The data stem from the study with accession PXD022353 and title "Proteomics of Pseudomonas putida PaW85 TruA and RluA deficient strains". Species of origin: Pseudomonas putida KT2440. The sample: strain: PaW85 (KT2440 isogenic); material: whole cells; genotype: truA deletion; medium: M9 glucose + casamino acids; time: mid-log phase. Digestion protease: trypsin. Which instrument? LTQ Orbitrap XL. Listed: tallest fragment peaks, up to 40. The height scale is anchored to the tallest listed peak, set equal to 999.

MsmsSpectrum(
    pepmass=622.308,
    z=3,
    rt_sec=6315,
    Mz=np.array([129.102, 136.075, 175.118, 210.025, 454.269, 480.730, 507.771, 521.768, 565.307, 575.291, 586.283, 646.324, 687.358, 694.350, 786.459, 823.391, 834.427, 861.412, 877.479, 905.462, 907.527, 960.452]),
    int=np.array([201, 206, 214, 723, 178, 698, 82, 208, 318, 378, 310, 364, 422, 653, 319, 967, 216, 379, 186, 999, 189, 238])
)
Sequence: RMTQLGFAHEEGGIYR
Confidence: probable
Not ruled out: none
Calculated monoisotopic mass: 1863.9050 Da; Bonds covered: 7 of 15; Protein: Chromosome partitioning protein (PP_0694, Q88Q04); Protein positions: 140-155; Taxon: Pseudomonas putida; Residues the ladder does not order: R1-G6, G12-Y15
Annotated peaks: y1 175.118 | y5 565.307 | y6 694.350 | y7 823.391 | y8 960.452 | y8++ 480.730 | b6 687.358 | b7 834.427 | b8 905.462 | b9++ 521.768 | b10++ 586.283 | immonium Y 136.075